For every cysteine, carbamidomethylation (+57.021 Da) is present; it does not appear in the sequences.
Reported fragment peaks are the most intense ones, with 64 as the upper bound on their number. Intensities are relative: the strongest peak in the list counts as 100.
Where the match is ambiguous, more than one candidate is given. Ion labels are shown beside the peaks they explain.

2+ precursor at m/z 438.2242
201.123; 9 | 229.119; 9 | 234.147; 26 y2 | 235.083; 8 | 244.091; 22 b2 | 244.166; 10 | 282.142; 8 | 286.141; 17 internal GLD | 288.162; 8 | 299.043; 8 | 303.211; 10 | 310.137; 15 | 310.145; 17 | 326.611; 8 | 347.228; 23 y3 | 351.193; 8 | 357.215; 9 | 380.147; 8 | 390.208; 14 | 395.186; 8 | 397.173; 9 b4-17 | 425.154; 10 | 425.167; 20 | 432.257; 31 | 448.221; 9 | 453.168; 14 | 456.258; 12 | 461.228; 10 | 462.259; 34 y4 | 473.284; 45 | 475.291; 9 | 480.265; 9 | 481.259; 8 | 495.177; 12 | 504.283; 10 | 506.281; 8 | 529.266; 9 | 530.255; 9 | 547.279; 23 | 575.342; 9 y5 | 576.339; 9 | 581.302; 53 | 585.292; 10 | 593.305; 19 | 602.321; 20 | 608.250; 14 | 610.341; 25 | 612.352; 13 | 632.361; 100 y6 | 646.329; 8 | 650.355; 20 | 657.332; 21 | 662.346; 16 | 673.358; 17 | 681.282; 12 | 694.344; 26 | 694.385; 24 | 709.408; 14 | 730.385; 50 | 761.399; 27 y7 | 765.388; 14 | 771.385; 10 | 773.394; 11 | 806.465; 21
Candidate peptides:
* NEGLDLSK [almost certain]
Molecular formula: C36H62N10O15 | Calculated mass: 874.4396 Da | Matched intensity: 24% | Bond coverage: 6 of 7 | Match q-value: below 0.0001 | Protein: Iron-sulfur cluster biogenesis chaperone, mitochondrial (ssc1, P22774) | Location: 290-297 | Taxon: Schizosaccharomyces pombe

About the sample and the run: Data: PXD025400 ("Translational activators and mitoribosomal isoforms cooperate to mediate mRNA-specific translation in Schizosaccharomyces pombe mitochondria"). This one is from Schizosaccharomyces pombe 927. Sample details: material: mitochondria; extract: anti-cMyc immunoprecipitate. The protein sample was treated with trypsin for digestion. Acquired on timsTOF Pro.